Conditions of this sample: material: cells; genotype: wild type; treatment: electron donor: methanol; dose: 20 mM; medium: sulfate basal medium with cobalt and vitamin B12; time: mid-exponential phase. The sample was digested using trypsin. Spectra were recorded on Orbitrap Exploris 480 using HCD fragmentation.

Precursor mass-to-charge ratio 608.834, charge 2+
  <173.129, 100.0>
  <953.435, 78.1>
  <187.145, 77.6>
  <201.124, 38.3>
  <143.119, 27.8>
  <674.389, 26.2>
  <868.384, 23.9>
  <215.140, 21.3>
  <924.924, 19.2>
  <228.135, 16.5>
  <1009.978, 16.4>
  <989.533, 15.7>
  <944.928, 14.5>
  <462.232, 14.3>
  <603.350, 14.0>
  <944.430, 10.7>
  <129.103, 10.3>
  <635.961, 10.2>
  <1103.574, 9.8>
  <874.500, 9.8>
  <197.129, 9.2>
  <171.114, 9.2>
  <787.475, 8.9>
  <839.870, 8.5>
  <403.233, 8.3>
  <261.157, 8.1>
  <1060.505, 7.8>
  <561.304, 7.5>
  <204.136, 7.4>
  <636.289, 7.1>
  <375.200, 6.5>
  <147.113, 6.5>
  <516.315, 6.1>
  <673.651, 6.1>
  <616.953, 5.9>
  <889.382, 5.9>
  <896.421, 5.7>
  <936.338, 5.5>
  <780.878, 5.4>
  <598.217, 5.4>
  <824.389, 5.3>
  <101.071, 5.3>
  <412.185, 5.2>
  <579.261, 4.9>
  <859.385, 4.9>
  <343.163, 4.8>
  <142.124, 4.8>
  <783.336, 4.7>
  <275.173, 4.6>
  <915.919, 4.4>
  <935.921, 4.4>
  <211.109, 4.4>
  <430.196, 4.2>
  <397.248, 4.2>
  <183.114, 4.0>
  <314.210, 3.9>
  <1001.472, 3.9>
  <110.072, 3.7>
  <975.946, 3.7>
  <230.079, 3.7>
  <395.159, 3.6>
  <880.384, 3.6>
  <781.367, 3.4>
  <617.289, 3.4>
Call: INDSLASLGAAGK [very strong]
Modifications: none | Elemental formula: C51H89N15O19 | Calculated mass: 1215.6459 Da | Intensity explained: 20% | Backbone bonds with an ion: 11 of 12 | Protein: Multidrug transporter AcrB (C3Y92_00850, A0A4P6HHP1) | Position in protein: 871-883 | Precursor neutral mass: 1215.653 Da
Explained peaks: 674.39 [y8]; 228.14 [b2]; 989.53 [y11]; 603.35 [y7]; 129.10 [y1-H2O]; 1103.57 [y12]; 874.50 [y10]; 787.48 [y9]; 403.23 [y5]; 204.14 [y2]; 147.11 [y1]; 516.32 [y6]; 412.19 [b4-H2O]; 343.16 [b3]; 275.17 [y3]; 211.11 [b2-NH3]; 430.20 [b4]